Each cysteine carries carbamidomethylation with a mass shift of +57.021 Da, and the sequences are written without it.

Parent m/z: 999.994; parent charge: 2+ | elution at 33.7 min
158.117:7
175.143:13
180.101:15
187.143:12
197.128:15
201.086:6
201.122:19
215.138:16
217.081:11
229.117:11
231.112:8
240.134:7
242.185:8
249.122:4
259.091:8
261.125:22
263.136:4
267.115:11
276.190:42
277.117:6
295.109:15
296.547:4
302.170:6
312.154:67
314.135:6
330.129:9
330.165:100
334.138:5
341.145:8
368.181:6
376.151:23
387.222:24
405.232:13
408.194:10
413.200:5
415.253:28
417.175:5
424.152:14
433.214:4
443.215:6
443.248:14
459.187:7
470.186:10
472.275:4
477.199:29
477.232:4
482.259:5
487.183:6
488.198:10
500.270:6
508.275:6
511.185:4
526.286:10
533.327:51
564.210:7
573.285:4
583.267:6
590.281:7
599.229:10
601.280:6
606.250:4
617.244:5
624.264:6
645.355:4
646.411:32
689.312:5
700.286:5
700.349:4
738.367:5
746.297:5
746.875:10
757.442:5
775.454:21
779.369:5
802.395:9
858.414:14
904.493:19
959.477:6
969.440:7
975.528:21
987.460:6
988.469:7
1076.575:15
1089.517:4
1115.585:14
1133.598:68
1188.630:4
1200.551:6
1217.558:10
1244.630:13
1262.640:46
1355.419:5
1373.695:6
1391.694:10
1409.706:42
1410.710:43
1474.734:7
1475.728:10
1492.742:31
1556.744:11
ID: no confident match

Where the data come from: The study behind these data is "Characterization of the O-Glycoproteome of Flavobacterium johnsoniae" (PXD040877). The sample was prepared from Flavobacterium johnsoniae UW101. Sample details: strain: UW101; material: soluble fraction; extract: SDS-PAGE gel bands, trypsin digest. Digested with trypsin. The peptides were measured on Orbitrap Fusion Lumos.